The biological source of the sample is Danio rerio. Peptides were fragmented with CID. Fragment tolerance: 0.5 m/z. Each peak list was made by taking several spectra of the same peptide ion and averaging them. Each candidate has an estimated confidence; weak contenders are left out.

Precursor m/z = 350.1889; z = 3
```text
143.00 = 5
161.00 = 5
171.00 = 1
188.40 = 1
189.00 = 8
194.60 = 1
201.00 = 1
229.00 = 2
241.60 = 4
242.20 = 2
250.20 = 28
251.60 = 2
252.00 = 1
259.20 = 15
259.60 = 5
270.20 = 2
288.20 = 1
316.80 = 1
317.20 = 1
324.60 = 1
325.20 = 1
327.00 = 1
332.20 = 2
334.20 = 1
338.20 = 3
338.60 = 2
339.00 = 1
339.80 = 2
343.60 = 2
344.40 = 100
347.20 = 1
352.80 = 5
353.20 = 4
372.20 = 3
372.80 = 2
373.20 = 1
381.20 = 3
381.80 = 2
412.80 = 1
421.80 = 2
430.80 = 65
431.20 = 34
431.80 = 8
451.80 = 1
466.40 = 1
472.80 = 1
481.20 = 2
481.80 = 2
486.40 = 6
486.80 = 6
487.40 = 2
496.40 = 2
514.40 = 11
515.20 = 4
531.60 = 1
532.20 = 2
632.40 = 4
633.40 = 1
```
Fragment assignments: y4++ = 259.20; y5 = 632.40; y6++ = 381.20; y7++ = 430.80; y8++ = 481.20; b2 = 189.00; b5 = 532.20; y4-H2O++ = 250.20; b3-H2O = 270.20; a2 = 161.00; precursor-H2O+++ = 344.40; y5 M+1 = 633.40
Call: STVEDEKLK
Confidence in the match: very high
Other possibilities: none in contention
Modified residues: none; Organism: Danio rerio; Residues whose order the peaks leave open: E6-K9